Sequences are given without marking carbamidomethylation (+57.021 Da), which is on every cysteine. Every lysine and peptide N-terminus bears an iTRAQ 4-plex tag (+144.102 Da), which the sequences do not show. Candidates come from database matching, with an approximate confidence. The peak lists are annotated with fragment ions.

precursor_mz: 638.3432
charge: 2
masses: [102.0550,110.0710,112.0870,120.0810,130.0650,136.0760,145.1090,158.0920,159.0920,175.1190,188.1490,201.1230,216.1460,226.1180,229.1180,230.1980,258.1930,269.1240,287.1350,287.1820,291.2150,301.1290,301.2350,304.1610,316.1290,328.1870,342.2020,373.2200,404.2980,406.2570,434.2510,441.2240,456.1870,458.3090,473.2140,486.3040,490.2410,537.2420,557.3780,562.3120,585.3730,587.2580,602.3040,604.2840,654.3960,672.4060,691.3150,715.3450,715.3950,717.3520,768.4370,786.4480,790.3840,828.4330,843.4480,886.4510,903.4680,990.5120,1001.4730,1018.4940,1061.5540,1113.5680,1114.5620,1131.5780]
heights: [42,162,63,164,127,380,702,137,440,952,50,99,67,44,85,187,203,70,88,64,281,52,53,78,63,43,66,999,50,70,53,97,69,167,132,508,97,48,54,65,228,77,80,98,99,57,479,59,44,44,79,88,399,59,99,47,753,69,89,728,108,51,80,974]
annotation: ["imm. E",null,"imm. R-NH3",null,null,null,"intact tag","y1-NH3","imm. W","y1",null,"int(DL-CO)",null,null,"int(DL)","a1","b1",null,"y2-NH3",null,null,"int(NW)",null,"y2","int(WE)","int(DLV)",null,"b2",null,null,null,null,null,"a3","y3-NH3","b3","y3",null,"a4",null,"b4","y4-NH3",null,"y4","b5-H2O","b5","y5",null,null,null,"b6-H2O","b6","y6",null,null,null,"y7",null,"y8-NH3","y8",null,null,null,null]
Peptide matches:
  LDLVSNWER (99%)
PTMs: only the fixed ones; Molecular formula: C54[13C]3H90N15[15N]O17; Monoisotopic mass: 1274.6741 Da; Explained intensity: 69%; Order not shown by the fragments: none

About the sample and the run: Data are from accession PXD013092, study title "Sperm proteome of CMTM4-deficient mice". The origin of the sample is Mus musculus. Conditions of this sample: material: sperm; itraq mix: Cmtm4 knockout and wild type. Peptides were produced with trypsin as the protease. Spectra from Q Exactive.